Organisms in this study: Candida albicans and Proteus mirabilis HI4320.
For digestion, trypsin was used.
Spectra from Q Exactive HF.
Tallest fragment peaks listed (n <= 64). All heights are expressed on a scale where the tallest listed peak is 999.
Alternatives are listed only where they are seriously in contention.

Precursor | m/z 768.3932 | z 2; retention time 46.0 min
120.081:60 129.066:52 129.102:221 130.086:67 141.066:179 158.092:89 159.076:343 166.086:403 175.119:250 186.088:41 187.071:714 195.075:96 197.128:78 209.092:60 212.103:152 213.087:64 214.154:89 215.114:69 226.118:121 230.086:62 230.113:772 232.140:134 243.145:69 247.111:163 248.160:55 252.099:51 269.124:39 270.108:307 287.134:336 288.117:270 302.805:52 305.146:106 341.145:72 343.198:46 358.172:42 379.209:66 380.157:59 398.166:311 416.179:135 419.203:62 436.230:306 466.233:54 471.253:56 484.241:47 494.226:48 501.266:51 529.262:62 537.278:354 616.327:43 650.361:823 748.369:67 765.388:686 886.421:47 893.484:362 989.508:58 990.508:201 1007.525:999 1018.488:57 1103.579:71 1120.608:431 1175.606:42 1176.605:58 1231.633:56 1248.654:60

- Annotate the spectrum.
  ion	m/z
y1 +R	175.119
y2 +G	232.140
y3 +F	379.209
y4 +G	436.230
y5 +T	537.278
y6 +L	650.361
y7 +D	765.388
y8 +K	893.484
y9 +N	1007.525
y10 +I	1120.608
b2 +GE	187.071
b3 +T	288.117
b4 +Q	416.179
b5 +I	529.262
b8 +NKD	886.421
y1-NH3	158.092
y2-NH3	215.114
y4-NH3	419.203
y7-NH3	748.369
y9-H2O	989.508
y9-NH3	990.508
y10-NH3	1103.579
y11-NH3	1231.633
y11-NH3²⁺	616.327
b3-H2O	270.108
b4-H2O	398.166
a2	159.076
a5	501.266
int. TQ-H2O	212.103
int. TQ	230.113
int. NK	243.145
int. TQI	343.198
int. NKD	358.172
int. INKD	471.253
imm(F)	120.081

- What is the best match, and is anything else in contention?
  GETQINKDLTGFGR
Assignment confidence: firm
Could also be: none

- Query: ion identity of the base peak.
  The peak at m/z 1007.525 belongs to y9, i.e. the last 9 residues (NKDLTGFGR), charge 1+.